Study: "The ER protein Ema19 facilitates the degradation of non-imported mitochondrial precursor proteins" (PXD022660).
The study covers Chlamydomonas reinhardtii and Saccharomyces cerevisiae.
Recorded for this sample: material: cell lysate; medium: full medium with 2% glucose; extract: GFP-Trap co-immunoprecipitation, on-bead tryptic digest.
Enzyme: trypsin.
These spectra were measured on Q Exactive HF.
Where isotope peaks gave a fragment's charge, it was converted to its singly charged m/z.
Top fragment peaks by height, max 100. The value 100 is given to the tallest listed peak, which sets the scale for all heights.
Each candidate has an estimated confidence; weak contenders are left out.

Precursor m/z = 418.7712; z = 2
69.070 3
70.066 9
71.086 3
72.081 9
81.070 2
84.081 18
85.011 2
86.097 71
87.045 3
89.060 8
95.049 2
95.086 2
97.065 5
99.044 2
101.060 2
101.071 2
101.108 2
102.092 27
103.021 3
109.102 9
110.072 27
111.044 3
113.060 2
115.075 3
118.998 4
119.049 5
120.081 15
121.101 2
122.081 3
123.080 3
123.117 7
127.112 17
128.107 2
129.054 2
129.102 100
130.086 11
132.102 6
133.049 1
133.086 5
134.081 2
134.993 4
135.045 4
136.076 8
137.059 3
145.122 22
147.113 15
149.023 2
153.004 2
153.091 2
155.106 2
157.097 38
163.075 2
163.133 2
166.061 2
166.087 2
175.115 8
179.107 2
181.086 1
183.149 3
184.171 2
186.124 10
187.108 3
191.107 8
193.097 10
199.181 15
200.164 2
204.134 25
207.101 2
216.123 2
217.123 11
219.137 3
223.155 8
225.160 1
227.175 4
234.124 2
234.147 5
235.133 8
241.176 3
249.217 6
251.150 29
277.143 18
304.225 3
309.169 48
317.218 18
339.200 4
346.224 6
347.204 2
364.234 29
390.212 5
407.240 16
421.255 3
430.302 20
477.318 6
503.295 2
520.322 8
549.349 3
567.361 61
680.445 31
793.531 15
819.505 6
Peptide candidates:
#1 [Carbamyl]-ILHLLGK [fairly confident]
Mods: carbamylation on the N-terminus
Theoretical neutral mass: 835.5280 Da
Mass error: -0.2 ppm
Cleavages seen: 6 of 6
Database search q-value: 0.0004
Organism: Saccharomyces cerevisiae
Residues the ladder does not order: none
Ion assignments:
m/z 129.102: a1
m/z 86.097: immonium L/I
m/z 567.361: y5
m/z 157.097: b1
m/z 680.445: y6
m/z 364.234: LHL internal
m/z 251.150: LH internal
m/z 110.072: immonium H
m/z 204.134: y2
m/z 430.302: y4
m/z 84.081: immonium K-NH3
m/z 317.218: y3
m/z 407.240: b3
m/z 147.113: y1
m/z 199.181: LL-CO internal
m/z 130.086: y1-NH3
m/z 186.124: y2-H2O
m/z 520.322: b4
m/z 223.155: LH-CO internal
m/z 477.318: LHLL internal
m/z 227.175: LL internal
m/z 421.255: HLLG internal
m/z 187.108: y2-NH3
m/z 101.108: immonium K